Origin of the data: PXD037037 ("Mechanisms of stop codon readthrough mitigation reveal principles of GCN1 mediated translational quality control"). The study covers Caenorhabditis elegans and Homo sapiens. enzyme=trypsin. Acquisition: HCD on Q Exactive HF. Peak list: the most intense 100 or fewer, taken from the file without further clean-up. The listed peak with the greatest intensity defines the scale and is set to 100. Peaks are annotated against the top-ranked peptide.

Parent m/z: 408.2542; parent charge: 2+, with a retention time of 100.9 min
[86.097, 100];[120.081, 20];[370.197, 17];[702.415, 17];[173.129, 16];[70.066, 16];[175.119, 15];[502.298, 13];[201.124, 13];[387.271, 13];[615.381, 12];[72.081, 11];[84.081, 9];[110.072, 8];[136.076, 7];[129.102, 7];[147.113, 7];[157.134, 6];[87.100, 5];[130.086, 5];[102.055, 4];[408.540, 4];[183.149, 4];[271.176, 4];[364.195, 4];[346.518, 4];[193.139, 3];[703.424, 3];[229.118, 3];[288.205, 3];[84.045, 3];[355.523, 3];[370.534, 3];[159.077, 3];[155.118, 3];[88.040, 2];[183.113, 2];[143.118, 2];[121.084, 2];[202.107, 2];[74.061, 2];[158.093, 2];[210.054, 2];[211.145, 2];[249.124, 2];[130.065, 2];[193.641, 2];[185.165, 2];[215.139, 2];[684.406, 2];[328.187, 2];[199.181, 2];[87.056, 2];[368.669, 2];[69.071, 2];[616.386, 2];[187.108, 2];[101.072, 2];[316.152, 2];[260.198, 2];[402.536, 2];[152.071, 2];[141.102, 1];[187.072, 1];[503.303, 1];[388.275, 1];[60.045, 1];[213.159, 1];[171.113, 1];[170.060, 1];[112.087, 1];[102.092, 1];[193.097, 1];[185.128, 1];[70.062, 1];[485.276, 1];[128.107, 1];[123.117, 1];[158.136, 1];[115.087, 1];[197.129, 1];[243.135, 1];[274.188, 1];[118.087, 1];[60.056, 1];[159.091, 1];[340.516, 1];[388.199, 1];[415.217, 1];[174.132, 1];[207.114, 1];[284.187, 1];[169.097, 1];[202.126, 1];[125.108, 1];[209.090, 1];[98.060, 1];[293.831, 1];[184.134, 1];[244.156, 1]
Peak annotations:
| m/z | ion |
|---|---|
| 175.119 | y(1) |
| 288.205 | y(2) |
| 387.271 | y(3) |
| 502.298 | y(4) |
| 615.381 | y(5) |
| 702.415 | y(6) |
| 201.124 | b(2) |
| 158.093 | y(1)-17 |
| 271.176 | y(2)-17 |
| 485.276 | y(4)-17 |
| 684.406 | y(6)-18 |
| 183.113 | b(2)-18 |
| 173.129 | a(2) |
| 185.165 | internal-VL-28 |
| 213.159 | internal-VL |
| 229.118 | internal-LD |
| 316.152 | internal-SLD |
| 328.187 | internal-LDV |
| 415.217 | internal-SLDV |
| 60.045 | imm(S) |
| 72.081 | imm(V) |
| 86.097 | imm(L/I) |
| 88.040 | imm(D) |
| 112.087 | imm(R-17) |
| 87.100 | imm(L/I) 13C |
| 174.132 | a(2) 13C |
| 202.126 | b(2) 13C |
| 388.275 | y(3) 13C |
| 503.303 | y(4) 13C |
| 616.386 | y(5) 13C |
| 703.424 | y(6) 13C |
Peptide: LSLDVLR
Assignment confidence: high
Could also be: LSIDVLR, very low
Modifications: none | Formula: C36H66N10O11 | Calculated monoisotopic mass: 814.4913 Da | Error: +3.2 ppm | Explained intensity: 55% | Observed mass: 814.494 Da | Order not shown by the fragments: none